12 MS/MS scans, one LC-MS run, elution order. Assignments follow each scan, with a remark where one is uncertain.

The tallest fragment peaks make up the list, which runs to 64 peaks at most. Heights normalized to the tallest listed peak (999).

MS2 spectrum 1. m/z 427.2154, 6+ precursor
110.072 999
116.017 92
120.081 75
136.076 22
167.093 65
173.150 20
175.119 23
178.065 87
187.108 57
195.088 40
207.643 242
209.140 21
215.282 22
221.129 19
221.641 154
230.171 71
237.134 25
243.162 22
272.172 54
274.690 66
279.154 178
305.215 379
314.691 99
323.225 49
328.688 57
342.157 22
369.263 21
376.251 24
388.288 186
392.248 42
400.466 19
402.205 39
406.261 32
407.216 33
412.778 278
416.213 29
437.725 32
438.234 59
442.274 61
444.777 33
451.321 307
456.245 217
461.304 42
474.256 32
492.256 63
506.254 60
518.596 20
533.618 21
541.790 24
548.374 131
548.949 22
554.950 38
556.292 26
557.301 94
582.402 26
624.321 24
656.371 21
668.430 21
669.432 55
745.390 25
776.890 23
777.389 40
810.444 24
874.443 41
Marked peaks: y1 +K[TMTpro] at 451.321, y2 +P at 548.374, y2++ at 274.690, b1 +[TMTpro]-H at 442.274, b1++ at 221.641, b2 +D at 557.301, b2++ at 279.154, b3 +V at 656.371, b3++ at 328.688, b4++ +M[Oxidation] at 402.205, b5 +A at 874.443, b5++ at 437.725, b6++ +H at 506.254, b8++ +VH at 624.321, b11++ +TFG at 776.890, b5-CH4SO at 810.444, internal-GH-CO at 167.093, internal-GH at 195.088, internal-HV-CO at 209.140, internal-HV at 237.134, internal-FGH at 342.157, imm(H) at 110.072, imm(F) at 120.081, cleaved tag at 305.215, b11++ 13C at 777.389
Interpretation: [TMTpro]-HDVM[Oxidation]AHVHTFGHC[Carbamidomethyl]C[Carbamidomethyl]PK[TMTpro] selected as M+1, probability 99%
Modifications: a TMTpro tag on the N-terminus, oxidation on M4, carbamidomethylation on C13, carbamidomethylation on C14 and a TMTpro tag on K16
Molecular formula: C98[13C]14H171N29[15N]4O29S3
Order not fixed by the main ion series: V7-H8, T9-G11, H12-C14

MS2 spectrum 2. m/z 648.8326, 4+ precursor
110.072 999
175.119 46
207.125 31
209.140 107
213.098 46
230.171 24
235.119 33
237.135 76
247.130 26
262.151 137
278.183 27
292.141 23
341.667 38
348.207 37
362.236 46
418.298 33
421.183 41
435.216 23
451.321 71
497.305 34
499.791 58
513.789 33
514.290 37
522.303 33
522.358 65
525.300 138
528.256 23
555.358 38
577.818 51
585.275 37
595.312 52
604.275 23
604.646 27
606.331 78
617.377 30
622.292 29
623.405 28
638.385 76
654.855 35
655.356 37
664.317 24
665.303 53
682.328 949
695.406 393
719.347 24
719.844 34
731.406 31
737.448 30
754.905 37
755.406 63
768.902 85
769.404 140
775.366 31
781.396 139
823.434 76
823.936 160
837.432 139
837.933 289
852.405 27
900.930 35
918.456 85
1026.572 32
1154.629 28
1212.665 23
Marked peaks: y1 +R at 175.119, y2 +S at 262.151, y4 +HE at 528.256, y5 +G at 585.275, y6 +P at 682.328, y6++ at 341.667, y7 +V at 781.396, y8 +H at 918.456, y13++ at 719.347, b1 +[TMTpro]-G at 362.236, b2 +Y at 525.300, b3 +L at 638.385, b4 +G at 695.406, b7 +PPH at 1026.572, b7++ at 513.789, b8 +Q at 1154.629, b8++ at 577.818, b9++ +G at 606.331, b10++ +P at 654.855, b12++ +PM at 768.902, b13++ +H at 837.432, y6-H2O at 664.317, y6-NH3 at 665.303, a2 at 497.305, internal-PH-CO at 207.125, internal-HV-CO at 209.140, internal-PH at 235.119, internal-HV at 237.135, internal-PGH at 292.141, internal-PGHE at 421.183, imm(H) at 110.072, b7++ 13C at 514.290, b10++ 13C at 655.356, y13++ 13C at 719.844, b12++ 13C at 769.404, b13++ 13C at 837.933
Interpretation: [TMTpro]-GYLGPPHQGPPMHHVPGHESR selected as M+1, probability 99%
Modifications: a TMTpro tag on the N-terminus
Molecular formula: C109[13C]7H172N34[15N]2O30S
Order not fixed by the main ion series: P5-H7, P11-M12, H18-E19

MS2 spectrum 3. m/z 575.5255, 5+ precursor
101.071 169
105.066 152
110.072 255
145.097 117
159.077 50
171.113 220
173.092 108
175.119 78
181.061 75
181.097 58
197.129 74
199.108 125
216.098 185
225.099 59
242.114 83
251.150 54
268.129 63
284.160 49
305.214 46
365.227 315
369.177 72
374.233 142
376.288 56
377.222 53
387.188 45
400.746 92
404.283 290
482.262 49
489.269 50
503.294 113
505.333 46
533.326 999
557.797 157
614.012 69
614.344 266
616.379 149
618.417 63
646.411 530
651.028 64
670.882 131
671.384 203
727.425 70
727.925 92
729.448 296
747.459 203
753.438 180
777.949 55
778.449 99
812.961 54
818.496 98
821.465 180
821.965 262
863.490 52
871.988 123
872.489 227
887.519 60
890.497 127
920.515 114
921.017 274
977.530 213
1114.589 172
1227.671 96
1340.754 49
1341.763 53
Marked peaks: y1 +R at 175.119, y4 +QIS at 503.294, y5 +L at 616.379, y6 +H at 753.438, y6++ at 377.222, y7 +H at 890.497, y8 +S at 977.530, y8++ at 489.269, y9 +H at 1114.589, y9++ at 557.797, y10 +L at 1227.671, y10++ at 614.344, y11 +I at 1340.754, y11++ at 670.882, y12++ +I at 727.425, y13++ +T at 777.949, y14++ +S at 821.465, y15++ +T at 871.988, y16++ +P at 920.515, y16+++ at 614.012, b1 +[TMTpro]-V at 404.283, b2 +E at 533.326, b3 +I at 646.411, b4 +T at 747.459, b5 +A at 818.496, y7-H2O at 872.489, b4-H2O at 729.448, b6-H2O at 887.519, a1 at 376.288, a2 at 505.333, a3 at 618.417, internal-TA-CO at 145.097, internal-AS at 159.077, internal-PT-CO at 171.113, internal-TA at 173.092, internal-PT-H2O at 181.097, internal-PT at 199.108, internal-SQ at 216.098, internal-HS at 225.099, internal-LH at 251.150, internal-PTST at 387.188, imm(Q) at 101.071, imm(H) at 110.072, cleaved tag at 305.214, y11++ 13C at 671.384, y12++ 13C at 727.925, y13++ 13C at 778.449, y14++ 13C at 821.965, y16++ 13C at 921.017, y11 13C at 1341.763
Interpretation: [TMTpro]-VEITASQPTSTIILHSHHLQISR selected as M+1, probability 95%
Modifications: a TMTpro tag on the N-terminus
Molecular formula: C120[13C]7H211N35[15N]2O38
Order not fixed by the main ion series: S6-Q7, Q20-S22

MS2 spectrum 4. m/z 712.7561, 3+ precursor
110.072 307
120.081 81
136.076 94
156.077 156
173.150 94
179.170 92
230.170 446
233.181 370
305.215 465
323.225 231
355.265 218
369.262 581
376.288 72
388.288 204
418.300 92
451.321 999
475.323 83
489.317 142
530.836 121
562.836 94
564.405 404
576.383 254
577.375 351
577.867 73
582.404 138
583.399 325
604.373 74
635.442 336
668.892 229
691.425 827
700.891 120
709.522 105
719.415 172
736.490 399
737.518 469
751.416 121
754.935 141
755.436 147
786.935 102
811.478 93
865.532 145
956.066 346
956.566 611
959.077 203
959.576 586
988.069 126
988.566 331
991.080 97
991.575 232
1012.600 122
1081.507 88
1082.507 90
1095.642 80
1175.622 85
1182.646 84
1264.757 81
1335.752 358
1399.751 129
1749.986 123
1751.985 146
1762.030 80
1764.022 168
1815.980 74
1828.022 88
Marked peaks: y1 +K[TMTpro] at 451.321, y2 +I at 564.405, y3 +A at 635.442, y4 +T at 736.490, y5 +E at 865.532, y6 +F at 1012.600, y9 +PE[Methyl]M[Oxidation] at 1399.751, b1 +[TMTpro]-K[TMTpro] at 737.518, b1++ at 369.262, b3++ +PE[Methyl] at 489.317, b4++ +M[Oxidation] at 562.836, b6++ +FE at 700.891, b7++ +T at 751.416, b8++ +A at 786.935, y7-CH4SO at 1095.642, y9-CH4SO at 1335.752, a1 at 709.522, precursor-CH4SO+++ at 691.425, imm(F) at 120.081, cleaved tag at 305.215
Interpretation: [TMTpro]-K[TMTpro]PE[Methyl]M[Oxidation]FETAIK[TMTpro], probability 90%
Modifications: a TMTpro tag on the N-terminus, a TMTpro tag on K1, methylation on E3, oxidation on M4 and a TMTpro tag on K10
Molecular formula: C79[13C]21H165N15[15N]6O26S
Order not fixed by the main ion series: P2-E3

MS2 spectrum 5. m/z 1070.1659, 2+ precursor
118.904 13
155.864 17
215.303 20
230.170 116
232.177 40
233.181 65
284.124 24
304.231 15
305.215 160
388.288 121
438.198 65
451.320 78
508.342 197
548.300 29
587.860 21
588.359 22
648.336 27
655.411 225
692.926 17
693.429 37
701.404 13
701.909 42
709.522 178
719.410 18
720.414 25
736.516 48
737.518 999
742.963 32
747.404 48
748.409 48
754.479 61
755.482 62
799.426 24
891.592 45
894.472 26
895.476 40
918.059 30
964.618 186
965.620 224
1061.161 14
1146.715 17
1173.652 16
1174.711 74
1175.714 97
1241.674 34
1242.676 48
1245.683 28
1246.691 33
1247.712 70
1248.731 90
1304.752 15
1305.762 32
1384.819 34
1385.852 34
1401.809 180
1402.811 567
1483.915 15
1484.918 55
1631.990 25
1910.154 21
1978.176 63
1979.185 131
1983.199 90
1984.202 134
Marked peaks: y1 +K[TMTpro] at 451.320, y2 +G at 508.342, y3 +F at 655.411, y4 +V at 754.479, y6 +PL at 964.618, y10 at 1304.752, y11 +P at 1401.809, y11++ at 701.404, b1 +[TMTpro]-K[TMTpro] at 737.518, b3 +PG at 891.592, b6 +PGE at 1174.711, b6++ at 587.860, b8++ +PL at 692.926, b9 +V at 1483.915, a1 at 709.522, a6 at 1146.715, internal-PGE at 284.124, internal-PGPGE at 438.198, cleaved tag at 305.215, b6++ 13C at 588.359, b8++ 13C at 693.429, y11++ 13C at 701.909, y4 13C at 755.482, y6 13C at 965.620, b6 13C at 1175.714, y10 13C at 1305.762, y11 13C at 1402.811, b9 13C at 1484.918
Interpretation: [TMTpro]-K[TMTpro]PGPGEPLVFGK[TMTpro] selected as M+1, probability 99%
Modifications: a TMTpro tag on the N-terminus, a TMTpro tag on K1 and a TMTpro tag on K12
Molecular formula: C82[13C]21H167N17[15N]6O24
Order not fixed by the main ion series: P4-E6, P7-L8

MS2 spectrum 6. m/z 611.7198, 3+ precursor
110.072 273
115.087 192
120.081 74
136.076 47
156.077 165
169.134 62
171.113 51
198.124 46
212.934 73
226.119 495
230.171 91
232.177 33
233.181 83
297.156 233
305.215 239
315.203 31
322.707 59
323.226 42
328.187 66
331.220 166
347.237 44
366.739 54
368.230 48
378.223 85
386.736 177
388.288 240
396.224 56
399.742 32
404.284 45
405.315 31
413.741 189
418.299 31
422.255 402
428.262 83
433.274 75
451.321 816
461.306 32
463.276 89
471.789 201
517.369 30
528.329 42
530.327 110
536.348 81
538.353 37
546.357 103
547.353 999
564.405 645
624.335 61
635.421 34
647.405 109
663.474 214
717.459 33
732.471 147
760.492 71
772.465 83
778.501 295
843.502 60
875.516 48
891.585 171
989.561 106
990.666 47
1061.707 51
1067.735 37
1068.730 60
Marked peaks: y1 +K[TMTpro] at 451.321, y2 +L at 564.405, y3 +V at 663.474, y4 +D at 778.501, y5 +L at 891.585, b2 +K[TMTpro]N at 547.353, b3++ +P at 322.707, b4 +Q at 772.465, b4++ at 386.736, b5 +A at 843.502, b5++ at 422.255, b6++ +V at 471.789, b7++ +L at 528.329, y4-H2O at 760.492, b2-NH3 at 530.327, b4-NH3++ at 378.223, b5-NH3++ at 413.741, b6-NH3++ at 463.276, a1 at 405.315, internal-AV at 171.113, internal-PQ-CO at 198.124, internal-PQ at 226.119, internal-PQA at 297.156, internal-VLD at 328.187, internal-PQAV at 396.224, internal-PQAVLD at 624.335, cleaved tag at 305.215
Interpretation: K[TMTpro]NPQAVLDVLK[TMTpro], probability 80%; [TMTpro]-KNPQAVLDVLK[TMTpro], probability 15%

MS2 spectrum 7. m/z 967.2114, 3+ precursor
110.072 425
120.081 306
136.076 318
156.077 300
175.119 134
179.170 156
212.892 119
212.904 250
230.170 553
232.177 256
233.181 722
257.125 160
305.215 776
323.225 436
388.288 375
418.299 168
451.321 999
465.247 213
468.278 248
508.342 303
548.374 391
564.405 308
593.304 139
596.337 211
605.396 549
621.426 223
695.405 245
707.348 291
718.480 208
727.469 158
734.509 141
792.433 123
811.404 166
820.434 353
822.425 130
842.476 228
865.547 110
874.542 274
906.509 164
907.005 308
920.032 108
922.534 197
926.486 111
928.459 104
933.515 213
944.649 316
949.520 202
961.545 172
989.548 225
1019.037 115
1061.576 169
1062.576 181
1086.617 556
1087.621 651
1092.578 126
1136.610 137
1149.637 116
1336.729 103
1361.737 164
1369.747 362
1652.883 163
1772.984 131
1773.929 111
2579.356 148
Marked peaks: y1 +K[TMTpro] at 451.321, y2 +L at 564.405, y3 +Y at 727.469, y4 +F at 874.542, y6 +PD at 1086.617, b1 +[TMTpro]-C[Carbamidomethyl] at 465.247, b2 +Q at 593.304, b3 +N at 707.348, b4 +I at 820.434, b5 +L at 933.515, b6 +Q at 1061.576, b10++ at 906.509, y13-NH3++ at 1087.621, a4 at 792.433, imm(F) at 120.081, imm(Y) at 136.076, cleaved tag at 305.215, b10++ 13C at 907.005, b6 13C at 1062.576
Interpretation: [TMTpro]-C[Carbamidomethyl]QNILQGNFK[TMTpro]PDFYLK[TMTpro] selected as M+2, probability 85%; [TMTpro]-C[Carbamidomethyl]QNILQGN[Deamidated]FK[TMTpro]PDFYLK[TMTpro] selected as M+1, probability 10%
Modifications: a TMTpro tag on the N-terminus, carbamidomethylation on C1, a TMTpro tag on K10 and a TMTpro tag on K16
Molecular formula: C115[13C]21H212N26[15N]6O34S
Order not fixed by the main ion series: G7-K10, P11-D12

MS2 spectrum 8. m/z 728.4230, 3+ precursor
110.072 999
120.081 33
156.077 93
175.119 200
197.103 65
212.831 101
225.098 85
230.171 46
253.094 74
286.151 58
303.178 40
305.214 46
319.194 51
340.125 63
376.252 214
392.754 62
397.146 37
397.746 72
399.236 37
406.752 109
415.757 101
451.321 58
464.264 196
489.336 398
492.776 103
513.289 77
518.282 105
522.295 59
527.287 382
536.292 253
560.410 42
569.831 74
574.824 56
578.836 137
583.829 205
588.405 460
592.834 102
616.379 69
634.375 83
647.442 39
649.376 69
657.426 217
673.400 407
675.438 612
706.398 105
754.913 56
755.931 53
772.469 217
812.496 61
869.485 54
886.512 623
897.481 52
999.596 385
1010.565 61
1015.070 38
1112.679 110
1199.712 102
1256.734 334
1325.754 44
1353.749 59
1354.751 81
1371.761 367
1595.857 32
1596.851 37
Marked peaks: y1 +R at 175.119, y2 +Q at 303.178, y5 +SLL at 616.379, y6 +G at 673.400, y7 +V at 772.469, y8 +N at 886.512, y9 +I at 999.596, y10 +L at 1112.679, y11 +S at 1199.712, y12 +G at 1256.734, y13 +N[Deamidated] at 1371.761, y14++ +H at 754.913, y15 +S at 1595.857, b1 +[TMTpro]-A at 376.252, b2 +L at 489.336, b3 +V at 588.405, b4 +S at 675.438, b5 +H at 812.496, b5++ at 406.752, b6++ +N[Deamidated] at 464.264, b7++ +G at 492.776, b8++ +S at 536.292, b9++ +L at 592.834, b10++ +I at 649.376, b11++ +N at 706.398, b12++ +V at 755.931, y2-NH3 at 286.151, y3-NH3 at 399.236, y8-NH3 at 869.485, y13-H2O at 1353.749, b4-H2O at 657.426, b5-H2O++ at 397.746, b8-H2O++ at 527.287, b9-H2O++ at 583.829, a3 at 560.410, a4 at 647.442, internal-SH-CO at 197.103, internal-SH at 225.098, internal-HN[Deamidated] at 253.094, internal-SHN[Deamidated] at 340.125, internal-SHN[Deamidated]G at 397.146, imm(H) at 110.072, cleaved tag at 305.214, y13-H2O 13C at 1354.751, y15 13C at 1596.851
Interpretation: [TMTpro]-ALVSHN[Deamidated]GSLINVGSLLQR, probability 99%
Modifications: a TMTpro tag on the N-terminus and deamidation on N6
Molecular formula: C89[13C]7H164N26[15N]2O29
Order not fixed by the main ion series: S14-L16

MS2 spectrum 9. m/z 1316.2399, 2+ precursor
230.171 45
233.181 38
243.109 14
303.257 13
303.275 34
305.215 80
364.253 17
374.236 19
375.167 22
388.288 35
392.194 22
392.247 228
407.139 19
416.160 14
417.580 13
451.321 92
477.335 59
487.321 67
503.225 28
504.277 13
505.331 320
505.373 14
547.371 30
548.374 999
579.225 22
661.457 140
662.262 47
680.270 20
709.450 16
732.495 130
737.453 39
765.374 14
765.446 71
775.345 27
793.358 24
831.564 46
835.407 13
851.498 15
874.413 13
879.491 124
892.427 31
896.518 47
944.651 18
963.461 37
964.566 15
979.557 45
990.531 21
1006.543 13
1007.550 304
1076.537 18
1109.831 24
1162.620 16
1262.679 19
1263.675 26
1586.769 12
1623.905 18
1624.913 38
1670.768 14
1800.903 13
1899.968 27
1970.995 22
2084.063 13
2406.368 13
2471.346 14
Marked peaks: y1 +K[TMTpro] at 451.321, y2 +P at 548.374, y3 +L at 661.457, y4 +A at 732.495, y5 +V at 831.564, y6 +L at 944.651, y12 at 1623.905, b1 +[TMTpro]-S at 392.247, b2 +L at 505.331, b4 +PY at 765.446, b5 +N at 879.491, b6 +Q at 1007.550, b9 +PGT at 1262.679, b2-H2O at 487.321, b6-NH3 at 990.531, a1 at 364.253, a2 at 477.335, a4 at 737.453, a5 at 851.498, a6 at 979.557, internal-NQ at 243.109, internal-PYN at 375.167, internal-PGTC[Carbamidomethyl] at 416.160, internal-PYNQ at 503.225, internal-PGTC[Carbamidomethyl]Y at 579.225, internal-PGTC[Carbamidomethyl]YT at 680.270, cleaved tag at 305.215, b9 13C at 1263.675, y12 13C at 1624.913
Interpretation: [TMTpro]-SLPYNQPGTC[Carbamidomethyl]YTLVALPK[TMTpro] selected as M+1, probability 95%
Modifications: a TMTpro tag on the N-terminus, carbamidomethylation on C10 and a TMTpro tag on K18
Molecular formula: C108[13C]14H194N24[15N]4O33S
Order not fixed by the main ion series: P3-Y4, P7-T9, C10-T12

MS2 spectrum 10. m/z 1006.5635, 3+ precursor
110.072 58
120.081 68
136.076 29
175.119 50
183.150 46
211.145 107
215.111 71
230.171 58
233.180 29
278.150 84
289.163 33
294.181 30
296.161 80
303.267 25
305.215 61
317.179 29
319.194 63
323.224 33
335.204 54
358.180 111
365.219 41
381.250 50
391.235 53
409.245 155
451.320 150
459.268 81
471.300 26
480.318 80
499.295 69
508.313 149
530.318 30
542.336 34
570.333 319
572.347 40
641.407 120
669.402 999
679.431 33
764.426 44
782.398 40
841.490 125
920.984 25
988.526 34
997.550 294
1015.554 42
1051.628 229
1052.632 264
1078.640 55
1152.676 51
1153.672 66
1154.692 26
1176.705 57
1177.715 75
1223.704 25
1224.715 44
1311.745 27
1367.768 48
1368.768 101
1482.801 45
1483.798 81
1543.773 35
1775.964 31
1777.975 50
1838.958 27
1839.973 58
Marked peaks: y1 +R at 175.119, y3 +GG at 289.163, y5 +GL at 459.268, y6 +L at 572.347, y9 +PTA at 841.490, y11 +PL at 1051.628, y12 +T at 1152.676, y13 +A at 1223.704, y15 +GS at 1367.768, y16 +N[Deamidated] at 1482.801, y19 +PLM[Oxidation] at 1839.973, b2 +[TMTpro]-GH at 499.295, b3 +A at 570.333, b4 +V at 669.402, b4++ at 335.204, b9 at 1176.705, y19-CH4SO at 1775.964, b8-H2O++ at 530.318, a2 at 471.300, a3 at 542.336, a4 at 641.407, internal-PL-CO at 183.150, internal-PL at 211.145, internal-PPT-H2O at 278.150, internal-VPP at 294.181, internal-PPT at 296.161, internal-PLM[Oxidation] at 358.180, internal-AVPP at 365.219, internal-PPTL at 409.245, internal-PPTLV at 508.313, imm(H) at 110.072, cleaved tag at 305.215, y11 13C at 1052.632, y12 13C at 1153.672, b9 13C at 1177.715, y13 13C at 1224.715, y15 13C at 1368.768, y16 13C at 1483.798
Interpretation: [TMTpro]-GHAVPPTLVPLM[Oxidation]N[Deamidated]GSATPLPTALGLGGR selected as M+2, probability 90%
Modifications: a TMTpro tag on the N-terminus, oxidation on M12 and deamidation on N13
Molecular formula: C128[13C]7H224N34[15N]2O39S
Order not fixed by the main ion series: G1-H2, P5-V9, P10-M12, G14-S15, P18-L19, P20-A22, G24-L25

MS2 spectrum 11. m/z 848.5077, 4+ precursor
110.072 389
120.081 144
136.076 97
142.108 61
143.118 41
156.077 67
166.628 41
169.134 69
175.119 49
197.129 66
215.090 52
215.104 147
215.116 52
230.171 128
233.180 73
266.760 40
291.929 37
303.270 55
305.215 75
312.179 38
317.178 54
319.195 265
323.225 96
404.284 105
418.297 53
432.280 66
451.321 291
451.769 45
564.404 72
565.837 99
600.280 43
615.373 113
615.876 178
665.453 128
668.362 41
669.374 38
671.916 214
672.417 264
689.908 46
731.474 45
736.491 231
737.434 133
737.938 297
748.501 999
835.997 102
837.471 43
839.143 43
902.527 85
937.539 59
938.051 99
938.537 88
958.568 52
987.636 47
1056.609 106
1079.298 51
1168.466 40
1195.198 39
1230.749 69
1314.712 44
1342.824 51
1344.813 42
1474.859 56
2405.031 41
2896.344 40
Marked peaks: y1 +K[TMTpro] at 451.321, y2 +I at 564.404, y3 +T at 665.453, y4 +A at 736.491, y8 at 1230.749, y8++ at 615.876, y15++ at 958.568, b4++ at 565.837, b5++ +V at 615.373, b6 +I at 1342.824, b6++ at 671.916, b7++ +M at 737.434, b11++ at 937.539, imm(H) at 110.072, imm(F) at 120.081, imm(Y) at 136.076, cleaved tag at 305.215, b6++ 13C at 672.417, b7++ 13C at 737.938
Interpretation: [TMTpro]-K[TMTpro]YETVIMPVFGIATPFHIATIK[TMTpro] selected as M+2, probability 90%
Modifications: a TMTpro tag on the N-terminus, a TMTpro tag on K1 and a TMTpro tag on K22
Molecular formula: C143[13C]21H261N29[15N]6O38S
Order not fixed by the main ion series: K1-T4, P8-G11, I12-T14, P15-I18

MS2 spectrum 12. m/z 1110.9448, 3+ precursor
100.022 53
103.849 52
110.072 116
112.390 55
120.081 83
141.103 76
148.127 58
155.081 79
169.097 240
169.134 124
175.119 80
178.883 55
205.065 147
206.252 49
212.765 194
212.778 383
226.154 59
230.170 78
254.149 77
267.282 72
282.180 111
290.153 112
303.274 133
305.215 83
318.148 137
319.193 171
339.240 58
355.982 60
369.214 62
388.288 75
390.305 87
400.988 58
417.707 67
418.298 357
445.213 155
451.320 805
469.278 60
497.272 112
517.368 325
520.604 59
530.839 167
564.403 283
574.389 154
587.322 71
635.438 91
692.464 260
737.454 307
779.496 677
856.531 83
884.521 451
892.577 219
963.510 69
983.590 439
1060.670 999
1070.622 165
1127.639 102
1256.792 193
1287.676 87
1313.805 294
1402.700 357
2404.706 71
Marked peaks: y1 +K[TMTpro] at 451.320, y2 +L at 564.403, y3 +A at 635.438, y4 +G at 692.464, y5 +S at 779.496, y6 +I at 892.577, y8 +PA at 1060.670, y8++ at 530.839, y10 +PV at 1256.792, y11 +G at 1313.805, b1 +[TMTpro]-I at 418.298, b2 +V at 517.368, b3 +G at 574.389, b4 +Y at 737.454, b5 +F at 884.521, b6 +V at 983.590, b7 +S at 1070.622, b8 +G at 1127.639, b9 +C[Carbamidomethyl] at 1287.676, b10 +D at 1402.700, a1 at 390.305, a5 at 856.531, internal-PA-CO at 141.103, internal-GP at 155.081, internal-PA at 169.097, internal-M[Oxidation]G at 205.065, internal-GPV at 254.149, internal-PAI at 282.180, internal-IM[Oxidation]G at 318.148, internal-PAIS at 369.214, internal-PSIM[Oxidation] at 445.213, internal-PAISGA at 497.272, imm(F) at 120.081, cleaved tag at 305.215
Interpretation: [TMTpro]-IVGYFVSGC[Carbamidomethyl]DPSIM[Oxidation]GIGPVPAISGALK[TMTpro] selected as M+1, probability 98%
Modifications: a TMTpro tag on the N-terminus, carbamidomethylation on C9, oxidation on M14 and a TMTpro tag on K27
Molecular formula: C139[13C]14H247N31[15N]4O42S2
Order not fixed by the main ion series: P11-I16, P18-V19, P20-A21

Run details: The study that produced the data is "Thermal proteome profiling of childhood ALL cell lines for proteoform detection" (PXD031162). The sample material stems from Homo sapiens. Sample conditions: material: cells; health: childhood B cell precursor acute lymphoblastic leukemia; extract: soluble protein after heat treatment; fraction: 55. Digestion protease: trypsin. The peptide ions were fragmented by HCD; the mass spectrometer was Q Exactive HF.